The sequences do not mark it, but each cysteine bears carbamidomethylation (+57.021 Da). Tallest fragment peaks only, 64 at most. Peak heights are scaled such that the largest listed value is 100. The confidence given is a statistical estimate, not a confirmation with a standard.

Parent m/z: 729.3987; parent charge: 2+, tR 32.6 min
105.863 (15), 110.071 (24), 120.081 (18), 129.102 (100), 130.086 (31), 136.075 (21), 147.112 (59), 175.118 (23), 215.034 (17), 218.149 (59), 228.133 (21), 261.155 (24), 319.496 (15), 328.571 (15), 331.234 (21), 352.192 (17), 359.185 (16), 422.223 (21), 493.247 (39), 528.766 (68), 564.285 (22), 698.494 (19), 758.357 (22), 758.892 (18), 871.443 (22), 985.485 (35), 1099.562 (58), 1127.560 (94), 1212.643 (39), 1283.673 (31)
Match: AMRPSNTLNAAIAK
Confidence: 0.99
Formula: C61H108N20O19S
Matched intensity: 68%
Residues the ladder does not order: A1-R3, P4-T7
Peaks accounted for: 147.112 = y1, 218.149 = y2, 331.234 = y3, 359.185 = b3, 758.357 = b7, 871.443 = b8, 985.485 = b9, 493.247 = b9 2+, 528.766 = b10 2+, 1127.560 = b11, 564.285 = b11 2+, 129.102 = y1-H2O, 130.086 = y1-NH3, 1099.562 = a11, 228.133 = internal LN

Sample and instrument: The digestion used trypsin. The measurements used Q Exactive as the mass spectrometer and HCD for fragmentation.